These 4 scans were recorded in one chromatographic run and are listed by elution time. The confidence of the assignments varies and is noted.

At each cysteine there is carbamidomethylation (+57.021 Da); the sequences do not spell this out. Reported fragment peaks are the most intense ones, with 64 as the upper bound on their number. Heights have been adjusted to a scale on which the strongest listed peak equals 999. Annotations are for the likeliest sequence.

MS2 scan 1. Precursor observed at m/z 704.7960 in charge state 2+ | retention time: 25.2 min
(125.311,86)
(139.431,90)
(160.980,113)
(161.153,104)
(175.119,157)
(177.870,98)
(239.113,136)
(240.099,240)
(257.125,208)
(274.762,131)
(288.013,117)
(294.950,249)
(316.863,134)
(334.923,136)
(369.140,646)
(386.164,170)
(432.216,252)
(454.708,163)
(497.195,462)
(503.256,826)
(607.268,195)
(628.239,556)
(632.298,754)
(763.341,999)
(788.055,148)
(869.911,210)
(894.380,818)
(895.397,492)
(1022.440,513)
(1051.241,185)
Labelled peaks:
y1+ +R: 175.119
y3+ +QE: 432.216
y4+ +A: 503.256
y5+ +E: 632.298
y6+ +M: 763.341
y7+ +M: 894.380
y8+ +Q: 1022.440
b2-H2O+: 240.099
b3-H2O+: 369.140
b4-H2O+: 497.195
b5-H2O+: 628.239
internal QQ[Deamidated]Q: 386.164
Top candidate: EQQ[Deamidated]QMMEAQER
Assignment confidence: 80%
Could also be: EQ[Deamidated]QQMMEAQER 15%

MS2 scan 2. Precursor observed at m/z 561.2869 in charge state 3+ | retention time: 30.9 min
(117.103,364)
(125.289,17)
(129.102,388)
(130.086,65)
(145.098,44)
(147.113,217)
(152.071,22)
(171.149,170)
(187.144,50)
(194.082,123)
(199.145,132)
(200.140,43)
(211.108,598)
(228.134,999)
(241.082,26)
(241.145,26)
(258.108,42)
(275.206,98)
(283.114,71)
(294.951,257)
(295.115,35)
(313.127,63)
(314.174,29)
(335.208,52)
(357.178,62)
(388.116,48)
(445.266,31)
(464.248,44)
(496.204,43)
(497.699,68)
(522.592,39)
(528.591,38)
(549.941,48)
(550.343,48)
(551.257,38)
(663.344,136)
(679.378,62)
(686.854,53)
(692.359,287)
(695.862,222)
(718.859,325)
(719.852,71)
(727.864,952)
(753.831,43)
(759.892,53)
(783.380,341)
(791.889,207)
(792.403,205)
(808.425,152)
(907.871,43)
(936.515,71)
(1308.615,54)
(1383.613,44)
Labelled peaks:
y1+ +K: 147.113
y2+ +K: 275.206
y4+ +FQ: 550.343
y5+ +E: 679.378
y6+ +E: 808.425
y7+ +K: 936.515
y10++ +EM[Oxidation]L: 663.344
y11++ +E: 727.864
y12++ +Q: 791.889
b2+ +VQ: 228.134
b3+ +E: 357.178
y1-H2O+: 129.102
y1-NH3+: 130.086
y11-CH4SO++: 695.862
y11-H2O++: 718.859
y12-CH4SO++: 759.892
y12-NH3++: 783.380
b2-NH3+: 211.108
a2+: 200.140
internal QE: 258.108
Top candidate: VQEEM[Oxidation]LKEEFQKK
Assignment confidence: 99%
Error: -0.2 ppm
Intensity explained: 66%
From protein: Guanylate-binding protein 4 (GBP4, Q96PP9)
Order taken from the database: E4-L6, F10-Q11

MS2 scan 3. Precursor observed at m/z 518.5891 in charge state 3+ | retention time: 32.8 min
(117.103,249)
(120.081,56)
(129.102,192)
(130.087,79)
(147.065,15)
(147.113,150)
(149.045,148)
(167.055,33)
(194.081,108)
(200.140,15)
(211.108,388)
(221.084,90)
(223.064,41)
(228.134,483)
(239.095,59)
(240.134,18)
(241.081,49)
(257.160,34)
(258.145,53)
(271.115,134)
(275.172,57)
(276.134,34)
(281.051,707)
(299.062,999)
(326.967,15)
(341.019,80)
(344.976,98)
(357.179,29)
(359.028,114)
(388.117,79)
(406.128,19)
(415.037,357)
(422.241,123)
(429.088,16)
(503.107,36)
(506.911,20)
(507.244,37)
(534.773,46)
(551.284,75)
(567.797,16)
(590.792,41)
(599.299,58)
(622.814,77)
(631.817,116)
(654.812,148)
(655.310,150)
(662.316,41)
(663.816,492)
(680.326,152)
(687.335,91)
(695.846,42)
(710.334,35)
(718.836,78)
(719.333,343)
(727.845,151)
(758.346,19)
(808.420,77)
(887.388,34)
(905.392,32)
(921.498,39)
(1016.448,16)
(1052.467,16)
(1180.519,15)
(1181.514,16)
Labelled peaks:
y1+ +K: 147.113
y2+ +Q: 275.172
y3+ +F: 422.241
y4+ +E: 551.284
y5+ +E: 680.326
y6+ +K: 808.420
y7+ +L: 921.498
y8++ +M[Oxidation]: 534.773
y9++ +E: 599.299
y10++ +E: 663.816
y11++ +Q: 727.845
b2+ +VQ: 228.134
b3+ +E: 357.179
y1-H2O+: 129.102
y1-NH3+: 130.087
y2-H2O+: 257.160
y2-NH3+: 258.145
y5-H2O+: 662.316
y10-CH4SO++: 631.817
y10-H2O++: 654.812
y11-CH4SO++: 695.846
y11-H2O++: 718.836
y11-NH3++: 719.333
b2-NH3+: 211.108
a2+: 200.140
internal FQ: 276.134
internal EEM[Oxidation]-H2O: 388.117
internal EEM[Oxidation]: 406.128
F immonium: 120.081
y10-H2O++ iso1: 655.310
Top candidate: VQEEM[Oxidation]LKEEFQK
Assignment confidence: 99%
Error: +0.7 ppm
Intensity explained: 50%
From protein: Guanylate-binding protein 4 (GBP4, Q96PP9)
Order taken from the database: none

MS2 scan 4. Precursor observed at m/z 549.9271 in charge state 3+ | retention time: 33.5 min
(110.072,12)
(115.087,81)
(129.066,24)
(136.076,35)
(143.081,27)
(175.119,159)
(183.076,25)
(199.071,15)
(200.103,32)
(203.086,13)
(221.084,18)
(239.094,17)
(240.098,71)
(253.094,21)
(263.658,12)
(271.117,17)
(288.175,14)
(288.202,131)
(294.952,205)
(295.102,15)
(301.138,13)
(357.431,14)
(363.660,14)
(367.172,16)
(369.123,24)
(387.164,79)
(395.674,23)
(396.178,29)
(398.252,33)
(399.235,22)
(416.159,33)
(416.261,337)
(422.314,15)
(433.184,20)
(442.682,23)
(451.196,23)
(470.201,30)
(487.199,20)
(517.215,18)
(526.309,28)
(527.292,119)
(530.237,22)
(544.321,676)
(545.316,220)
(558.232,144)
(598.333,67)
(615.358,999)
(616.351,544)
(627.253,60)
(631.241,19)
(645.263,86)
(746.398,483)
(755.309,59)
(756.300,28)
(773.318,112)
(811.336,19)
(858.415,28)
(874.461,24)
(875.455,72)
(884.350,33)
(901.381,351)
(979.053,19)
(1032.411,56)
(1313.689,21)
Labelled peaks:
y1+ +R: 175.119
y2+ +L: 288.202
y3+ +Q: 416.261
y4+ +Q: 544.321
y5+ +A: 615.358
y6+ +M: 746.398
y7+ +Q: 874.461
b2+ +AA: 143.081
b5+ +DHY: 558.232
b6+ +S: 645.263
b7+ +Q: 773.318
b7++: 387.164
b8+ +Q: 901.381
b8++: 451.196
y3-H2O+: 398.252
y3-NH3+: 399.235
y4-H2O+: 526.309
y4-NH3+: 527.292
y5-NH3+: 598.333
b3-H2O+: 240.098
b6-H2O+: 627.253
b7-H2O+: 755.309
b7-NH3+: 756.300
b8-NH3+: 884.350
b8-NH3++: 442.682
a2+: 115.087
a5+: 530.237
internal AQ: 200.103
internal MA: 203.086
internal DH: 253.094
internal DHY: 416.159
H immonium: 110.072
Y immonium: 136.076
Top candidate: AADHYSQQMAQQLR as its M+1 isotope
Assignment confidence: 90%
Intensity explained: 73%
From protein: Guanylate-binding protein 4 (GBP4, Q96PP9)
Order taken from the database: D3-Y5

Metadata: Organism(s): Homo sapiens. Proteolysis was carried out with trypsin. Fragmentation technique: HCD.